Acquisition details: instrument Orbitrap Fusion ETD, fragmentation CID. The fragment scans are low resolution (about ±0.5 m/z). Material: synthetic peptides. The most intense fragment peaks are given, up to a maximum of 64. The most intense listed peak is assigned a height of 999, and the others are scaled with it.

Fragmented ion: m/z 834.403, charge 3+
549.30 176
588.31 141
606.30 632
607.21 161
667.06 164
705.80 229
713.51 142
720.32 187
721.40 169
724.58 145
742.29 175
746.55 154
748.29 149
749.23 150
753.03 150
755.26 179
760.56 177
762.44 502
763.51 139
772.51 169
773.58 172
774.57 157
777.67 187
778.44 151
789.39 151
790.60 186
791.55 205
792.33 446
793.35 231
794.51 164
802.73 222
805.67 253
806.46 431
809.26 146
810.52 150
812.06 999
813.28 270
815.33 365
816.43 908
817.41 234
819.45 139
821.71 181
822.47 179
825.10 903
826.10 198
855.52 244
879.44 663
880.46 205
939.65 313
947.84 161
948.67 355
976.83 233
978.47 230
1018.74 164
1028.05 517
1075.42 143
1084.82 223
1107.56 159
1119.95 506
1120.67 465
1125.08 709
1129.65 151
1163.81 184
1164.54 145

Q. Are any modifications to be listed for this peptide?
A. Yes, it carries carbamidomethylation on C5 and carbamidomethylation on C19.

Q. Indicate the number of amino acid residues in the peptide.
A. It contains 21 residues.

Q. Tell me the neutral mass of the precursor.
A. With 1.00728 as the proton mass, (m/z − 1.00728) × 3 = 2500.187 Da.

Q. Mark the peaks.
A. 549.30 [y4], 588.31 [y5-H2O], 606.30 [y5], 720.32 [b6-H2O], 762.44 [b13++], 792.33 [y6], 793.35 [y6 13C], 812.06 [b14++], 855.52 [b15++], 879.44 [y7], 880.46 [y7 13C], 948.67 [b16++], 978.47 [y8], 1107.56 [b19++ or y9-H2O], 1119.95 [y19++]

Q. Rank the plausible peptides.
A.
#1 YVAIC(+57.02)MPLHYGAFVSWGTC(+57.02)IR, 0.99

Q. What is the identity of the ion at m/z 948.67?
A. You are looking at b16++ at m/z 948.67, which corresponds to the first 16 residues (YVAICMPLHYGAFVSW), charge 2+.

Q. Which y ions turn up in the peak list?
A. y4, y5, y6, y7, y8 and y19.

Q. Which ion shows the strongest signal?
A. m/z 812.06 = b14++; the first 14 residues (YVAICMPLHYGAFV), charge 2+.